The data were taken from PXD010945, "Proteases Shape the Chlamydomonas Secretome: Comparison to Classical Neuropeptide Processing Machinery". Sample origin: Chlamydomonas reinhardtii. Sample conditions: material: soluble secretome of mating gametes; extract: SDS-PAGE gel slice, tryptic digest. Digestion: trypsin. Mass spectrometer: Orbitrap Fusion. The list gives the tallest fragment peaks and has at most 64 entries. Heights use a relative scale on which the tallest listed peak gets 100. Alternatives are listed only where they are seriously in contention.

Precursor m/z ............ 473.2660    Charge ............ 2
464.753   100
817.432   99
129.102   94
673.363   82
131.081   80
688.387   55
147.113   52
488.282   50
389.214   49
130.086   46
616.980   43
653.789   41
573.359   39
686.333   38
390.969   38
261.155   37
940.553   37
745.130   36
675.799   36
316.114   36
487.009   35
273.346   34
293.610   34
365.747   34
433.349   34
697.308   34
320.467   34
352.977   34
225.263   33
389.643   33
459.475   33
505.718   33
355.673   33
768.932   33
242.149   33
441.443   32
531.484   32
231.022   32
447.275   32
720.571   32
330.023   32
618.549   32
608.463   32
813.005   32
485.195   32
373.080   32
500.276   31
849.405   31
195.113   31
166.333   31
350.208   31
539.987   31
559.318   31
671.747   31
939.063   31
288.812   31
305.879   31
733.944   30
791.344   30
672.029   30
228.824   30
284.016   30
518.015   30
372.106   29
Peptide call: KEDAELLK, probability 99%
Formula: C41H72N10O15
Precursor error: -0.4 ppm
Matched intensity: 21%
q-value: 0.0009
Neutral mass: 944.517 Da
Order taken from the database: A4-L6
Fragment assignments:
129.102 y1-H2O
130.086 y1-NH3
147.113 y1
464.753 parent-NH3++
573.359 y5
686.333 b6
688.387 y6
817.432 y7